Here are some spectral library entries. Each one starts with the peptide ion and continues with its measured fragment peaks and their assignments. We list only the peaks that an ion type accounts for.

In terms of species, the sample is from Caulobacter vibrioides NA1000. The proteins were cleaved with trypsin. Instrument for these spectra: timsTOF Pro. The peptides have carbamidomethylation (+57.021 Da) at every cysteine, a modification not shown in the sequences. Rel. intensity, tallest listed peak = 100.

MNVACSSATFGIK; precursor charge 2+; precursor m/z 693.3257
246.088 30 b2
317.162 14 a3
317.219 9 y3
345.157 47 b3
377.183 15 ATFG internal
399.170 11 b4-NH3
416.196 20 b4
464.285 27 y4
485.737 6 y9²⁺
559.196 6 b5-NH3
565.338 11 y5
570.789 7 y11²⁺
636.372 9 y6
723.397 50 y7
810.439 70 y8
952.464 6 y9-H2O
953.435 6 y9-NH3
970.463 100 y9
1041.502 55 y10
1140.582 24 y11
Confidence in the match: secure, 99%

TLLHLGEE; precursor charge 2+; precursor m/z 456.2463
259.089 13 y2-H2O
277.104 7 y2
308.172 9 HLG internal
328.218 7 b3
334.119 9 y3
364.232 66 LLH internal
429.199 14 y4-H2O
437.212 10 HLGE internal
465.283 16 b4
566.255 12 y5-H2O
578.364 8 b5
584.270 31 y5
617.382 8 b6-H2O
635.390 11 b6
679.328 7 y6-H2O
697.350 100 y6
764.420 64 b7
792.427 36 y7-H2O
810.440 11 y7
Confidence in the match: secure, 99%

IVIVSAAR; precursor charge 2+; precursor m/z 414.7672
213.159 2 b2
229.128 4 y2-NH3
300.165 4 y3-NH3
300.190 3 IVS internal
317.187 6 y3
387.196 6 y4-NH3
404.223 30 y4
485.286 3 y5-H2O
503.293 70 y5
616.374 100 y6
715.446 36 y7
Confidence in the match: secure, 99%

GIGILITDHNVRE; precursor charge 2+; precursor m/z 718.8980
228.132 1 b3
284.196 2 IGI internal
304.157 2 y2
313.220 10 a4
341.216 11 b4
403.229 2 y3
426.308 7 a5
454.299 3 b5
492.250 3 y8²⁺
500.252 2 y4-NH3
633.833 6 y11²⁺
637.306 1 y5-NH3
654.337 14 y5
668.438 1 b7
709.883 2 precursor-H2O²⁺
769.359 14 y6
870.403 24 y7
983.495 24 y8
1034.550 1 b10
1096.575 25 y9
1266.670 1 y11
1436.786 100 precursor
Confidence in the match: secure, 99%

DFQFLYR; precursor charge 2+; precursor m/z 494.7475
235.105 15 a2
263.103 13 b2
321.150 9 y2-NH3
338.182 10 y2
355.188 4 y5-NH3²⁺
373.144 2 b3-H2O
389.214 4 QFL internal
391.158 8 b3
428.724 3 y6-NH3²⁺
434.241 2 y3-NH3
451.264 20 y3
552.283 2 QFLY internal
581.314 3 y4-NH3
598.331 100 y4
709.369 29 y5-NH3
726.391 68 y5
Confidence in the match: probable, 95%